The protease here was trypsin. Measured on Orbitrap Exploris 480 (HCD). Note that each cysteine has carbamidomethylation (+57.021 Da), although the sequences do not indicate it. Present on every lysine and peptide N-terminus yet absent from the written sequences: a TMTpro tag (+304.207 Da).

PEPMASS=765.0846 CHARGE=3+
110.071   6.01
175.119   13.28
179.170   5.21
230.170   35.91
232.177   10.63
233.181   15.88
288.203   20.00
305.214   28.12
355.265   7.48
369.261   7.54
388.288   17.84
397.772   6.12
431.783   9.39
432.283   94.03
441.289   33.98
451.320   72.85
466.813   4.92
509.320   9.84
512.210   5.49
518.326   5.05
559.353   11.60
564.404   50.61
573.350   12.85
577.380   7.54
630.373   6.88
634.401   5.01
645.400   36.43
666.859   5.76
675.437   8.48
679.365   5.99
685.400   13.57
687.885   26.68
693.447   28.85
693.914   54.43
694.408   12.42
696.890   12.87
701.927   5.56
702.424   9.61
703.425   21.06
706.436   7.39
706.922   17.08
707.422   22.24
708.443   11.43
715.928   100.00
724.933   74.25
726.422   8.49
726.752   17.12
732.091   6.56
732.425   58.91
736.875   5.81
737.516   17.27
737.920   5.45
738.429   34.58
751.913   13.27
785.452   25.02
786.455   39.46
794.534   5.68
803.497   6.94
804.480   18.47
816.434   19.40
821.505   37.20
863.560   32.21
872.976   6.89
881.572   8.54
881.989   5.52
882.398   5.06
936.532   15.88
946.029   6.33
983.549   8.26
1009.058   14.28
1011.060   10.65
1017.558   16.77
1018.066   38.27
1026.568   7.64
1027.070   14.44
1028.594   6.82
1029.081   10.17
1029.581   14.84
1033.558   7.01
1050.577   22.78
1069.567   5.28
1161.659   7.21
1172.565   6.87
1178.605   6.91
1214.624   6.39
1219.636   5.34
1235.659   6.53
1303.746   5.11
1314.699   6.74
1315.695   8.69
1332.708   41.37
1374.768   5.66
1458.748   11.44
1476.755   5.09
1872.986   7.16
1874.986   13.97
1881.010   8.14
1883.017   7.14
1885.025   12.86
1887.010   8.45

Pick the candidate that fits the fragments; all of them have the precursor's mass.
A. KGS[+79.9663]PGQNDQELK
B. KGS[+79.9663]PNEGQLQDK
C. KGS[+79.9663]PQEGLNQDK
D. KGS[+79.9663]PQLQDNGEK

KGS[+79.9663]PGQNDQELK, choice A. Matches (b and y ions) = 15 for A, 9 for B, 10 for C and 8 for D.

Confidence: confident
Marked peaks:
cleaved tag	305.214
b1^2	369.261
b2^2	397.772
b3-H3PO4^2	432.283
y1	451.320
b5-H3PO4^2	509.320
internal PGQND	512.210
y2	564.404
b6-H3PO4^2	573.350
b7-H3PO4^2	630.373
y9^2	666.859
y3-H2O	675.437
b7^2	679.365
b8-H3PO4^2	687.885
y3	693.447
prec-H3PO4^3	732.425
b8^2	736.875
b1	737.516
b9-H3PO4^2	751.913
b2	794.534
y4-H2O	803.497
y4-NH3	804.480
b10-H3PO4^2	816.434
y4	821.505
b3-H3PO4	863.560
b11-H3PO4^2	872.976
y5	936.532
y6-NH3	1033.558
y6	1050.577
y8	1235.659
y9-H2O	1314.699
y9-H2O isotope	1315.695
y9	1332.708
b8-H3PO4	1374.768
y11-H3PO4	1458.748